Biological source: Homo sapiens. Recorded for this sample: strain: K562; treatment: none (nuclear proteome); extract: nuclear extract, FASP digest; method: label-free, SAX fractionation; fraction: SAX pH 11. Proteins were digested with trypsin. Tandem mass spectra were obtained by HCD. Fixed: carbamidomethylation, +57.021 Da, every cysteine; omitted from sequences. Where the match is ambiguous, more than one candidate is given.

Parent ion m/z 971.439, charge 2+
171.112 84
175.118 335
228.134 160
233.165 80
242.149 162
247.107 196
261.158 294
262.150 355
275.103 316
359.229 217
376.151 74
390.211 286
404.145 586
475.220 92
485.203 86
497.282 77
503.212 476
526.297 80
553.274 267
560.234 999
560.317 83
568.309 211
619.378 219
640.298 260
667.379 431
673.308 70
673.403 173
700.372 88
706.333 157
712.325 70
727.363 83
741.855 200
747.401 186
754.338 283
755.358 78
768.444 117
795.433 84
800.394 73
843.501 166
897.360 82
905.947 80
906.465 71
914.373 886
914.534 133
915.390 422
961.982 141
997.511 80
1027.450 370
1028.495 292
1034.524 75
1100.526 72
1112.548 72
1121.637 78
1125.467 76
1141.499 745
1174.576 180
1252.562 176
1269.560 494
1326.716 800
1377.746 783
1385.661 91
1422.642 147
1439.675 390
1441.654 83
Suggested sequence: [Gln->pyro-Glu]-QYEVGLQNLCNSYQSR, probability 0.99
PTMs: cyclisation to pyroglutamate on the N-terminus | Molecular formula: C82H124N24O29S | Intensity explained: 58% | Protein match: ATPase MORC2 (MORC2, Q9Y6X9) | Position in protein: 953-968 | Protein's organism: Homo sapiens | Order not fixed by the main ion series: Q1-Y2
What each peak is: {"171.112": "int. GL", "175.118": "y1", "228.134": "int. NL", "242.149": "int. LQ", "247.107": "a2", "262.150": "y2", "275.103": "b2", "376.151": "a3", "390.211": "y3", "404.145": "b3", "475.220": "a4", "485.203": "b4-H2O", "503.212": "b4", "553.274": "y4", "560.234": "b5", "640.298": "y5", "673.308": "b6", "754.338": "y6", "897.360": "y7-NH3", "914.373": "y7", "1027.450": "y8", "1028.495": "b9", "1141.499": "y9", "1252.562": "y10-NH3", "1269.560": "y10", "1422.642": "y12-NH3", "1439.675": "y12"}